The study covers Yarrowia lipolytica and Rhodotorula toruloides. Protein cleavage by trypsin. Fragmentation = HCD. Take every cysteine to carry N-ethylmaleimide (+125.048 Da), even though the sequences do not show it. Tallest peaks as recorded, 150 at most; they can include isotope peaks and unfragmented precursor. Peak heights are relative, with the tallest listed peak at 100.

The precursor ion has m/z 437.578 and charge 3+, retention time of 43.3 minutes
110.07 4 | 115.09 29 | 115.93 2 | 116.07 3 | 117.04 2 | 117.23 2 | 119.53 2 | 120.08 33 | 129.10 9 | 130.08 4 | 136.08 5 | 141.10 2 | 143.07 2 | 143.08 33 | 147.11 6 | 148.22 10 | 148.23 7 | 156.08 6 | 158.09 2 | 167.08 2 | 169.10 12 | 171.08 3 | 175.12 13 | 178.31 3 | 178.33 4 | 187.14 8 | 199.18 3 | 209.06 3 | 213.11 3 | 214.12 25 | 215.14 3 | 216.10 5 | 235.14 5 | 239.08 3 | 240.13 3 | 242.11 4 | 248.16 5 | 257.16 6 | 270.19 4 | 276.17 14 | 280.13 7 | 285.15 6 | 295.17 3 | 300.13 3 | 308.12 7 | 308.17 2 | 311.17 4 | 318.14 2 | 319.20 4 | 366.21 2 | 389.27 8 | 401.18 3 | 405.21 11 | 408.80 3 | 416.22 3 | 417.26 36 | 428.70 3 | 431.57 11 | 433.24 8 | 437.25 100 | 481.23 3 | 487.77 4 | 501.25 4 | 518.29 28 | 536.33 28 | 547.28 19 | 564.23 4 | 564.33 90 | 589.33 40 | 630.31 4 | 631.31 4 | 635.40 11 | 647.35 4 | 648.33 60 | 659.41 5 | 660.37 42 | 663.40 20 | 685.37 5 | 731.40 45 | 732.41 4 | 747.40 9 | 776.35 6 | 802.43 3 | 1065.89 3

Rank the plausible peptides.
RIFFVTNNATK
ID confidence: near certain

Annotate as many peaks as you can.
y(2)-17(2+) = 116.07; imm F = 120.08; y(1)-18 = 129.10; y(1)-17 = 130.08; y(1) = 147.11; y(2) = 248.16; b(2) = 270.19; int(NNA) = 300.13; y(3) = 319.20; a(3) = 389.27; int(TNNA) = 401.18; y(4)-17 = 416.22; b(3) = 417.26; p-18(3+) = 431.57; y(4) = 433.24; b(8)-18(2+) = 487.77; a(4) = 536.33; y(5) = 547.28; b(4) = 564.33; y(6)-17 = 631.31; a(5) = 635.40; y(6) = 648.33; b(5) = 663.40; y(7) = 747.40

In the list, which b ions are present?
b2, b3, b4 and b5.

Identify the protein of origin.
4-nitrophenylphosphatase (Rt10032_c03g1414, A0A511KAJ1, Rhodotorula toruloides), residues 52 to 62 (other genes whose proteins hold it: 2).

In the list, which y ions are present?
y1, y2, y3, y4, y5, y6 and y7.

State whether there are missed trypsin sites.
1 left uncut: after R1.